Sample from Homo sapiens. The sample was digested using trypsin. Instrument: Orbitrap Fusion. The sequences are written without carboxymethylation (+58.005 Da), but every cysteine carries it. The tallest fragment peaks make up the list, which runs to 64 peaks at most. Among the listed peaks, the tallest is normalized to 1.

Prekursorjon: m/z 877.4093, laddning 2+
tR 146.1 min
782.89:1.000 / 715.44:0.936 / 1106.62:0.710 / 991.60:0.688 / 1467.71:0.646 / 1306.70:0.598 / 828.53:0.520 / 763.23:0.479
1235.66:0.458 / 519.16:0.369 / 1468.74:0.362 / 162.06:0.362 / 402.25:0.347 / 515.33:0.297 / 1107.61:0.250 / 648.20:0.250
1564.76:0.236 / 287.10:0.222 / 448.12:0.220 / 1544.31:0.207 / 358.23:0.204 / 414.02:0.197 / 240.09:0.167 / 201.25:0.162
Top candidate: (fo)-MPCTEDYLSLILNR
Probability: 0.85
Competing matches: MPCT(fo)EDYLSLILNR, 0.05
Same sequence; the site is what is uncertain.
Mods: formylation on the N-terminus
Monoisotopic mass: 1752.8063 Da
Mass error: -1.3 ppm
Share of listed intensity explained: 51%
Order not shown by the fragments: M1-T4, S9-L10, L12-R14
Annotated peaks, assuming the first: 402.25 is y3, 515.33 is y4, 519.16 is b4, 648.20 is b5, 715.44 is y6, 763.23 is b6, 828.53 is y7, 991.60 is y8, 1106.62 is y9, 1235.66 is y10